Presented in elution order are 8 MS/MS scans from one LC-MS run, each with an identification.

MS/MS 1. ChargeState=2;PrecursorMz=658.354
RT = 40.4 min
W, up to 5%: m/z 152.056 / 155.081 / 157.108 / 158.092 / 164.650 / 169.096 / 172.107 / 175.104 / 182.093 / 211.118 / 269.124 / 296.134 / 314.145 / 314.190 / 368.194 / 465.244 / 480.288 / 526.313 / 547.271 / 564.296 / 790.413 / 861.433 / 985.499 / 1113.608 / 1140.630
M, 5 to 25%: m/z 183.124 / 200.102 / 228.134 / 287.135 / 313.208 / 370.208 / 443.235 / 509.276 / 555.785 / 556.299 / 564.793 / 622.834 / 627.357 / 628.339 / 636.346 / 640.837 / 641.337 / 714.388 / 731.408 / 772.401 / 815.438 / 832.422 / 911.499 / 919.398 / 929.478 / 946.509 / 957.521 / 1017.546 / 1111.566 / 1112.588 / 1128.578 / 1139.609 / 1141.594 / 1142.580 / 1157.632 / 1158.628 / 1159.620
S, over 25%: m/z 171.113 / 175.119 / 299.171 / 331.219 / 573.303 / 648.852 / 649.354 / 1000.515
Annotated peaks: {"y1+": 175.119, "prec-H2O++": 649.354, "b3+": 299.171, "y2+": 331.219, "y10++": 573.303, "b2+": 171.113, "y9-NH3+": 1000.515, "y8-NH3+": 929.478, "y6-NH3+": 714.388, "b11+": 1141.594, "y10-NH3++": 564.793, "y8+": 946.509, "y9+": 1017.546, "y10-NH3+": 1128.578, "y7-NH3+": 815.438, "internal-QA": 200.102, "y5-NH3+": 627.357, "y3-NH3+": 443.235, "internal-VQ": 228.134, "y9++": 509.276, "y2-H2O+": 313.208, "y6+": 731.408, "b4+": 370.208, "y11++": 622.834, "internal-ANT": 287.135, "y10-H2O++": 564.296, "internal-ANT-H2O": 269.124, "y8-NH3++": 465.244, "y1-NH3+": 158.092, "internal-QAN": 314.145, "b10+": 985.499, "y1-H2O+": 157.108, "internal-QA-CO": 172.107, "y2-NH3+": 314.190}
ID: AVQANTSAIERR, probability 99%
Chemical formula: C53H94N20O19
Measured neutral mass: 1314.693 Da

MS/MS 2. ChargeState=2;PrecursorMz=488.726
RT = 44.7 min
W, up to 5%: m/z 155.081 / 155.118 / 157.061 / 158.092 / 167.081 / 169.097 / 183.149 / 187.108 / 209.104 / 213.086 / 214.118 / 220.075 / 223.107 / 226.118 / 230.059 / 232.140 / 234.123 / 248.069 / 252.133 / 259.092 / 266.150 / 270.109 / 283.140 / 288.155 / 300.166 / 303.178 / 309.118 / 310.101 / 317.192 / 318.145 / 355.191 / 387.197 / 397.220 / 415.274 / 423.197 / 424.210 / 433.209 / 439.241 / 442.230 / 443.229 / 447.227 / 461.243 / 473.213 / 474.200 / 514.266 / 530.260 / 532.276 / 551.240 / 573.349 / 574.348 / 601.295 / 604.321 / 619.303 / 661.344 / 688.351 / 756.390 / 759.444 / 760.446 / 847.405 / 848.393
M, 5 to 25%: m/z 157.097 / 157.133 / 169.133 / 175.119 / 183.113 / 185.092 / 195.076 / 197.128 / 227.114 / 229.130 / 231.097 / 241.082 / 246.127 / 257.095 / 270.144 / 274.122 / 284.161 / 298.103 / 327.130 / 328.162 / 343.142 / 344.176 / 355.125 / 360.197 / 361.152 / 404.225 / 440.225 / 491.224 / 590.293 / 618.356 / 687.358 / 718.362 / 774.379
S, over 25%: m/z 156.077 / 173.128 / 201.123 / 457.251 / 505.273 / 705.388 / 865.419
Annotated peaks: {"y5+": 457.251, "y8+": 718.362, "y5++": 229.130, "y1+": 175.119, "y4+": 360.197, "b3-H2O+": 298.103, "b4-H2O+": 355.125, "b2-H2O+": 241.082, "a2+": 231.097, "y5-NH3+": 440.225, "y7+": 661.344, "internal-PGA": 226.118, "y1-NH3+": 158.092, "y9++": 424.210, "internal-PGAG": 283.140, "y6+": 604.321, "y9+": 847.405, "b2+": 259.092, "y2+": 232.140, "y3+": 303.178}
ID: EEGGFPGAGR, probability 99%
Chemical formula: C41H61N13O15
Measured neutral mass: 975.437 Da

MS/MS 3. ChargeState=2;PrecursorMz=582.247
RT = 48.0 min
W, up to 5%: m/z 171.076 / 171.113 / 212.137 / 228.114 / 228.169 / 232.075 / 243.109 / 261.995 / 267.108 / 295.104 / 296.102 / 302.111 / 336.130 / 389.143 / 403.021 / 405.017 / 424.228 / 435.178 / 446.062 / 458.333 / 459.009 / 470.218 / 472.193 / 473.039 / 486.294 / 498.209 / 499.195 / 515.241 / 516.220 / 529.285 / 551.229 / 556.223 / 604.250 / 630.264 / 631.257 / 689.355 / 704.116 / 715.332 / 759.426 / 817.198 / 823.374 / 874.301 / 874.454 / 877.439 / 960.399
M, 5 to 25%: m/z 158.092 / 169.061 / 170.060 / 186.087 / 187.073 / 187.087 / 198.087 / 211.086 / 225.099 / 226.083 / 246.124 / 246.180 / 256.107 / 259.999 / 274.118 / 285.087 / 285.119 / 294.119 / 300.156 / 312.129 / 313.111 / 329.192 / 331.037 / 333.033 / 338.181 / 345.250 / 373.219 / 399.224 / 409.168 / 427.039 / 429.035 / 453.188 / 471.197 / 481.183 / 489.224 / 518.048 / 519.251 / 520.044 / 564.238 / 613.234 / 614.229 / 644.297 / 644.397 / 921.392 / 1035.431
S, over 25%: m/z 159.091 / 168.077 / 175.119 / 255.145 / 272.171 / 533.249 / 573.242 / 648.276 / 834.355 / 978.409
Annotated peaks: {"y5+": 648.276, "y4+": 533.249, "prec-H2O++": 573.242, "imm W": 159.091, "y2+": 272.171, "y6+": 834.355, "y8+": 978.409, "y2-NH3+": 255.145, "y1+": 175.119, "b2-H2O+": 168.077, "y9+": 1035.431, "b6-H2O+": 613.234, "y3+": 373.219, "b4-NH3+": 313.111, "b2-NH3+": 169.061, "y6-NH3++": 409.168, "b2+": 186.087, "y7+": 921.392, "a2+": 158.092, "b4-H2O+": 312.129, "internal-SW-CO": 246.124, "b3-H2O+": 225.099, "internal-SW": 274.118, "b3-NH3+": 226.083, "internal-SW-H2O": 256.107, "internal-WD": 302.111, "b3+": 243.109, "y4-H2O+": 515.241, "y5-H2O+": 630.264, "b5-NH3+": 499.195, "b5-H2O+": 498.209, "b5+": 516.220, "internal-SWD": 389.143, "y8-H2O+": 960.399}
ID: QGGSWDC(+57.02)TPR, probability 99%
Chemical formula: C47H70N16O17S
Measured neutral mass: 1162.479 Da

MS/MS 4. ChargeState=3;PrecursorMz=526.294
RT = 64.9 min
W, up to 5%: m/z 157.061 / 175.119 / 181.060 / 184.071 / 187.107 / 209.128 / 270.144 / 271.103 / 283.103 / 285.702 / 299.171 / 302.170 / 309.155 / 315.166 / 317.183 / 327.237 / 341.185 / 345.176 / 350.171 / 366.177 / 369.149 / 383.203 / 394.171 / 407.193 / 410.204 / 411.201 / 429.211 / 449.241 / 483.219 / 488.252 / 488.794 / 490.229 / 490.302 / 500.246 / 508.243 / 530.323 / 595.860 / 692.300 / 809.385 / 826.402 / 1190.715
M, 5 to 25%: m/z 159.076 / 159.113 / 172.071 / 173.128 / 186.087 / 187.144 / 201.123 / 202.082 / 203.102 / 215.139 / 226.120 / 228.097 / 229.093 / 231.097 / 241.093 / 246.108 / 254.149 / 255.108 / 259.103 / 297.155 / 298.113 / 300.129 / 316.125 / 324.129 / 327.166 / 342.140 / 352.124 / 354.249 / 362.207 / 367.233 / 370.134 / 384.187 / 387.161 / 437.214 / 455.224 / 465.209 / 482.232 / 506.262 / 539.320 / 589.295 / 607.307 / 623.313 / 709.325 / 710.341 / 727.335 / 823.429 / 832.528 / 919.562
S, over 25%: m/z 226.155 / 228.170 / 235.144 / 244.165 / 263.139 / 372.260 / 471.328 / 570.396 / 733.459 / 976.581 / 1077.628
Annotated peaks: {"y2+": 244.165, "y6+": 733.459, "y4+": 471.328, "y5+": 570.396, "y3+": 372.260, "internal-VY": 263.139, "y10+": 1077.628, "internal-VY-CO": 235.144, "internal-VK": 228.170, "y9+": 976.581, "y2-H2O+": 226.155, "internal-VYV": 362.207, "internal-SL-CO": 173.128, "internal-TGS-H2O": 228.097, "y10++": 539.320, "y7+": 832.528, "internal-GN": 172.071, "internal-GGN": 229.093, "internal-GNS": 259.103, "b9-H2O+": 727.335, "internal-SL": 201.123, "internal-GNS-H2O": 241.093, "internal-TGS": 246.108, "b3+": 186.087, "internal-GGNS": 316.125, "y6++": 367.233, "b4+": 300.129, "y8+": 919.562, "internal-SV-CO": 159.113, "internal-TG": 159.076, "internal-NS": 202.082, "b5+": 387.161, "internal-LT": 215.139, "b5-NH3+": 370.134, "y3-H2O+": 354.249, "internal-LT-CO": 187.144, "internal-NSL-H2O": 297.155, "b6-H2O+": 482.232, "y9++": 488.794, "b10-H2O+": 826.402, "internal-GSVY": 407.193, "b5-H2O+": 369.149, "internal-NS-H2O": 184.071, "internal-SVY": 350.171, "internal-SVYV": 449.241, "b6-NH3+": 483.219, "y11++": 595.860, "internal-YVVK": 490.302, "internal-VVK": 327.237, "b4-NH3+": 283.103, "internal-NSL": 315.166, "y11+": 1190.715, "internal-SV": 187.107, "b6+": 500.246, "internal-TGSV": 345.176, "y5++": 285.702, "internal-SLT": 302.170}
ID: AGGNSLTGSVYVVKPK, probability 99%
Chemical formula: C70H117N19O22
Measured neutral mass: 1575.860 Da

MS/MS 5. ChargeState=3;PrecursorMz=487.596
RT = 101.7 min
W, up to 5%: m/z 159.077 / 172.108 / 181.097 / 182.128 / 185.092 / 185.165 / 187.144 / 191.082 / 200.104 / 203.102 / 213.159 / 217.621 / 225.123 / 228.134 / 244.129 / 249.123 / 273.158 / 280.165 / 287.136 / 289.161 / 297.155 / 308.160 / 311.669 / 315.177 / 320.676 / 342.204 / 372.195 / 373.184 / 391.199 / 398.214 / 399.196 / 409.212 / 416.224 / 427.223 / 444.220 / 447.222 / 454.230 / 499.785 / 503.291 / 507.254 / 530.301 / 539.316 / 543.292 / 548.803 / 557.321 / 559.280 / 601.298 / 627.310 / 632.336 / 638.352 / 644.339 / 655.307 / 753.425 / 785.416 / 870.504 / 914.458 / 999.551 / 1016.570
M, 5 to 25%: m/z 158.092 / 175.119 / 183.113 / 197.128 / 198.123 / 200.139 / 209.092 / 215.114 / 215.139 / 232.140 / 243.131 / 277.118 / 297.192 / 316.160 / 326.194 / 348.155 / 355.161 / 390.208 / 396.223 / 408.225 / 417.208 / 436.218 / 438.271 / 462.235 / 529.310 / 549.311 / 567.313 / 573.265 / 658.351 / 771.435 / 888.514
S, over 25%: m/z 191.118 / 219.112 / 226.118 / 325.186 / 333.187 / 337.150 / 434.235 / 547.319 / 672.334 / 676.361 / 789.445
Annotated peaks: {"y6+": 676.361, "internal-PQ": 226.118, "y4+": 434.235, "y5+": 547.319, "a2+": 191.118, "internal-PQV": 325.186, "y7+": 789.445, "b2+": 219.112, "y3+": 333.187, "internal-EPQ-H2O": 337.150, "b6+": 672.334, "y6-H2O+": 658.351, "y2+": 232.140, "y1+": 175.119, "b5+": 573.265, "y8+": 888.514, "internal-LT": 215.139, "internal-LE": 243.131, "y1-NH3+": 158.092, "y2-NH3+": 215.114, "y3-NH3+": 316.160, "b3+": 348.155, "internal-PQ-CO": 198.123, "internal-PQVLE": 567.313, "y5-H2O+": 529.310, "internal-PQVL": 438.271, "internal-LT-H2O": 197.128, "y7-H2O+": 771.435, "y4-NH3+": 417.208, "internal-EPQ": 355.161, "internal-QV-CO": 200.139, "internal-FE": 277.118, "a6+": 644.339, "y4-H2O+": 416.224, "b7+": 785.416, "y9+": 1016.570, "internal-VL-CO": 185.165, "b6-NH3+": 655.307, "y8-H2O+": 870.504, "internal-LT-CO": 187.144, "internal-QV": 228.134, "internal-VL": 213.159, "y9-NH3+": 999.551, "internal-EPQV": 454.230, "y10++": 557.321, "b8+": 914.458, "internal-VLE": 342.204, "y3-H2O+": 315.177, "internal-TT": 203.102, "internal-TG": 159.077, "internal-TT-H2O": 185.092, "y9-H2O++": 499.785, "y4++": 217.621, "internal-FE-CO": 249.123, "y10-NH3++": 548.803, "internal-LE-H2O": 225.123}
ID: AFEPQVLELTTGR, probability 99%
Chemical formula: C65H105N17O21
Measured neutral mass: 1459.766 Da

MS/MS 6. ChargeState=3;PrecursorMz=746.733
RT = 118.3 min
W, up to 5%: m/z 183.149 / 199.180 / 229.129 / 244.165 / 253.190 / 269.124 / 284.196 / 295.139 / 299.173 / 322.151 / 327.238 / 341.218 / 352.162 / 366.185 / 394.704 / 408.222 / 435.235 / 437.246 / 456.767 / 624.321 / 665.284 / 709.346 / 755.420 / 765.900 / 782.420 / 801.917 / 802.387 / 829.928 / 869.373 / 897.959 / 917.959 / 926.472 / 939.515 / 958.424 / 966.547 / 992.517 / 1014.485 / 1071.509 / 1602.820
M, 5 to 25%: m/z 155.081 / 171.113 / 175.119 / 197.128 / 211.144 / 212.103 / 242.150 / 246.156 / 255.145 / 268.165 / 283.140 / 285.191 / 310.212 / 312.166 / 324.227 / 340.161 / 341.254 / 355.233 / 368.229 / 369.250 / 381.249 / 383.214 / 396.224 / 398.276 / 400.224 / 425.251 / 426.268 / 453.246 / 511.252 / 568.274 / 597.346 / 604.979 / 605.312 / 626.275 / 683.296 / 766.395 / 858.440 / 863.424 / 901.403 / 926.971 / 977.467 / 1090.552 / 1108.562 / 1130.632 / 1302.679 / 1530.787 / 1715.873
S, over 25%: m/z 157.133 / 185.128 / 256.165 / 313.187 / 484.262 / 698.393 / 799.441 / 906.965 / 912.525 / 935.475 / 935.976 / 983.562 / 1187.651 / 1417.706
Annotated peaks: {"b3+": 256.165, "b2+": 185.128, "y7+": 799.441, "y9+": 983.562, "y8+": 912.525, "y6+": 698.393, "y4+": 484.262, "y18++": 906.965, "a2+": 157.133, "y19++ isotope": 935.976, "y11+": 1187.651, "internal-AALG": 313.187, "y13+": 1417.706, "y19++": 935.475, "internal-ALG": 242.150, "y12+": 1302.679, "internal-PGGA": 283.140, "y5+": 597.346, "y3+": 383.214, "internal-PGGALD": 511.252, "internal-GPG": 212.103, "y1+": 175.119, "a4+": 341.254, "y14+": 1530.787, "a5+": 398.276, "y2+": 246.156, "internal-TLTH": 453.246, "internal-PGGAL": 396.224, "internal-GP": 155.081, "y10+": 1130.632, "internal-LGP": 268.165, "b13-H2O+": 1090.552, "y17++": 858.440, "y7++": 400.224, "b13+": 1108.562, "b5+": 426.268, "y19-H2O++ isotope": 926.971, "y14++ isotope": 766.395, "y17+": 1715.873, "internal-LG": 171.113, "b4+": 369.250, "internal-GPGG": 269.124, "y14++": 765.900, "y16++": 829.928, "y19-H2O++": 926.472, "y18-H2O++": 897.959, "y8++": 456.767, "y2-NH3+": 229.129, "y7-NH3+": 782.420, "y5++": 299.173, "y3-NH3+": 366.185}
ID: LAALGPGGALDDGFALTTLTHAR, probability 99%
Chemical formula: C99H160N28O31
Measured neutral mass: 2237.177 Da

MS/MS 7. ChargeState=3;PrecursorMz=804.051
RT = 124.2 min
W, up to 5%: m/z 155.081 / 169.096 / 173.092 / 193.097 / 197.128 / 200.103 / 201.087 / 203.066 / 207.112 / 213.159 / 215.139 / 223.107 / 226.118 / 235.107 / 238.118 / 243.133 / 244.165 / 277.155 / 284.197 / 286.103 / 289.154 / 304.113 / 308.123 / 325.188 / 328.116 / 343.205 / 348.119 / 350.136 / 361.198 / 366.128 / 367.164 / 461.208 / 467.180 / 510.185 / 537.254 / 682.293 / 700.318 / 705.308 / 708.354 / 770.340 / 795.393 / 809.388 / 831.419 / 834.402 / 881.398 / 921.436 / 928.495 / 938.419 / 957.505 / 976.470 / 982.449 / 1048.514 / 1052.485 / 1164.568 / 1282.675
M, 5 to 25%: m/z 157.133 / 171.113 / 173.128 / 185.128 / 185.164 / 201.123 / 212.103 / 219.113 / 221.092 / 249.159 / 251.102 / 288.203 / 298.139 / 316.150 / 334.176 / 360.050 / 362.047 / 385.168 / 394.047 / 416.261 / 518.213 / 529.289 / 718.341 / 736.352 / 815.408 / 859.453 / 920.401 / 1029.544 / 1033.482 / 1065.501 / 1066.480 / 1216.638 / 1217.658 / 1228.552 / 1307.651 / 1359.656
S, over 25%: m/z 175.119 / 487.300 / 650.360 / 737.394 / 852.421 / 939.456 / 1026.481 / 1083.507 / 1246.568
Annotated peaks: {"y10+": 1083.507, "y11+": 1246.568, "y6+": 737.394, "y1+": 175.119, "y4+": 487.300, "y9+": 1026.481, "y8+": 939.456, "y7+": 852.421, "y5+": 650.360, "y12+": 1359.656, "b2+": 171.113, "y3+": 416.261, "internal-YG": 221.092, "internal-LY-CO": 249.159, "internal-DTV-H2O": 298.139, "y2+": 288.203, "internal-DTV": 316.150, "b3+": 334.176, "b7-H2O+": 718.341, "internal-YS": 251.102, "b9-H2O+": 920.401, "internal-TV": 201.123, "y10-H2O+": 1065.501, "y11-H2O+": 1228.552, "internal-TV-CO": 173.128, "b10-H2O+": 1033.482, "y10-NH3+": 1066.480, "b7+": 736.352, "y8-H2O+": 921.436, "internal-AQ": 200.103, "internal-SD": 203.066, "internal-LY": 277.155, "internal-YS-CO": 223.107, "internal-SDT": 304.113, "b11+": 1164.568, "internal-YSD": 366.128, "internal-YA-CO": 207.112, "b9+": 938.419, "internal-YSD-H2O": 348.119, "internal-SDT-H2O": 286.103, "y7-H2O+": 834.402, "a7+": 708.354, "internal-YGS": 308.123, "internal-YA": 235.107, "internal-YG-CO": 193.097, "internal-YSDT": 467.180}
ID: GLYSDTVDSILYGSSDSYAQLR, probability 99%
Chemical formula: C105H160N26O39
Measured neutral mass: 2409.131 Da

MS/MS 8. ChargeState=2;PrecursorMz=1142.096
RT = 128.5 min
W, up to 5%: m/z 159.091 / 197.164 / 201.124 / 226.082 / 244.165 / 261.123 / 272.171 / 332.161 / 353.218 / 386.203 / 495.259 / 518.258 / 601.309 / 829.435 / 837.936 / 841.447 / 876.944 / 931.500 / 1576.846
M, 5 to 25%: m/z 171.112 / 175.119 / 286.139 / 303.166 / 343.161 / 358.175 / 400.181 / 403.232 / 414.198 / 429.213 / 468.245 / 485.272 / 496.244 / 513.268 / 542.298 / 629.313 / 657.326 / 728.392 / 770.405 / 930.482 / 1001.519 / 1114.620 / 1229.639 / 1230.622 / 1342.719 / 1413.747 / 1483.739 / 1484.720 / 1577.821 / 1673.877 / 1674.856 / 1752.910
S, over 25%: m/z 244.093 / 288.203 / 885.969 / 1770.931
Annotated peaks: {"y16++": 885.969, "y16+": 1770.931, "y2+": 288.203, "internal-DQ": 244.093, "y10+": 1114.620, "y6+": 728.392, "y9+": 1001.519, "y3+": 403.232, "internal-PPYALD": 657.326, "y8+": 930.482, "y15+": 1673.877, "y11+": 1229.639, "y1+": 175.119, "b4+": 414.198, "b5+": 513.268, "b3+": 286.139, "y13+": 1413.747, "y12+": 1342.719, "a5+": 485.272, "internal-PPYA": 429.213, "b2+": 171.112, "internal-PPYAL": 542.298, "internal-PPY": 358.175, "y16-H2O+": 1752.910, "b5-NH3+": 496.244, "internal-DQV": 343.161, "y7+": 829.435, "internal-PY": 261.123, "y14+": 1576.846, "b5-H2O+": 495.259, "y3-NH3+": 386.203, "y4+": 518.258, "internal-PYA": 332.161}
ID: GIDQVPPYALDLATTPIDDLR, probability 99%
Chemical formula: C102H163N25O34
Measured neutral mass: 2282.177 Da

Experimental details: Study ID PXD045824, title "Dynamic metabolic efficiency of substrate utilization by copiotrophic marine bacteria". The study's record names Alteromonas macleodii and Ruegeria pomeroyi DSS-3. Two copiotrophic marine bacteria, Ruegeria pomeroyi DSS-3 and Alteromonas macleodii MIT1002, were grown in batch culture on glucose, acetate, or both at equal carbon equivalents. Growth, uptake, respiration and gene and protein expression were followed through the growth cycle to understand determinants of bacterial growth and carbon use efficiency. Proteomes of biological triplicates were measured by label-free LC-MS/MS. The sample: strain: DSS-3; material: cells; medium: acetate. For digestion, trypsin was used. Acquisition was done on Orbitrap Fusion.